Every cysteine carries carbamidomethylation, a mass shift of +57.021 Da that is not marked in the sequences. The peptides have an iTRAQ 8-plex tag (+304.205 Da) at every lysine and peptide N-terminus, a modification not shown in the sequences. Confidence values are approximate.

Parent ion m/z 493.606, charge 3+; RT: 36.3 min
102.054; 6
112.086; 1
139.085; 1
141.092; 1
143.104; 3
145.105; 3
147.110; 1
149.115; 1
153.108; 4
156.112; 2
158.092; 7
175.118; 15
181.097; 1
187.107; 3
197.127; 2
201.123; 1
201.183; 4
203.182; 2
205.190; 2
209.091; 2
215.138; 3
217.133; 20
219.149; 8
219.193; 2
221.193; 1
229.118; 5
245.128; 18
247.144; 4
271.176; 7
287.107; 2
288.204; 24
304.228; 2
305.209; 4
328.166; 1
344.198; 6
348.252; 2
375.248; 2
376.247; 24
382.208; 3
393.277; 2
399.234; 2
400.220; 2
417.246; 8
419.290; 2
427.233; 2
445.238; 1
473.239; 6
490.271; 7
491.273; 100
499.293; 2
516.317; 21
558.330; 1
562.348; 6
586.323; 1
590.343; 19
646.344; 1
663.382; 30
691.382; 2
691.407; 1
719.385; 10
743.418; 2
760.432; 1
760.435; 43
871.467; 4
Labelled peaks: 175.118 (y1) | 288.204 (y2) | 417.246 (y3) | 516.317 (y4) | 663.382 (y5) | 760.435 (y6) | 445.238 (y7^2+) | 376.247 (b1) | 491.273 (b2) | 590.343 (b3) | 719.385 (b4) | 158.092 (y1-NH3) | 271.176 (y2-NH3) | 399.234 (y3-H2O) | 400.220 (y3-NH3) | 499.293 (y4-NH3) | 646.344 (y5-NH3) | 743.418 (y6-NH3) | 871.467 (y7-H2O) | 348.252 (a1) | 562.348 (a3) | 201.123 (int VE-CO) | 217.133 (int PF-CO) | 219.149 (int FV-CO) | 229.118 (int VE) | 245.128 (int PF) | 247.144 (int FV) | 344.198 (int PFV) | 473.239 (int VEPF) | 586.323 (int PFVEL) | 102.054 (immonium E) | 112.086 (immonium R-NH3) | 305.209 (intact tag)
ID: ADVEPFVELR 0.99
Modified residues: only the fixed ones; Calculated monoisotopic mass: 1477.8083 Da; Backbone bonds with an ion: 9 of 9; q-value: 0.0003; Source protein: C-X-C motif chemokine (PPBP, A0ABI7X6W7); Taxon: Felis catus; Stretches of unproven order: none

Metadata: The sample material stems from Felis catus. Sample conditions: time: 7 days post-infection. Digestion was done with trypsin. Note that the instrument was TripleTOF 5600.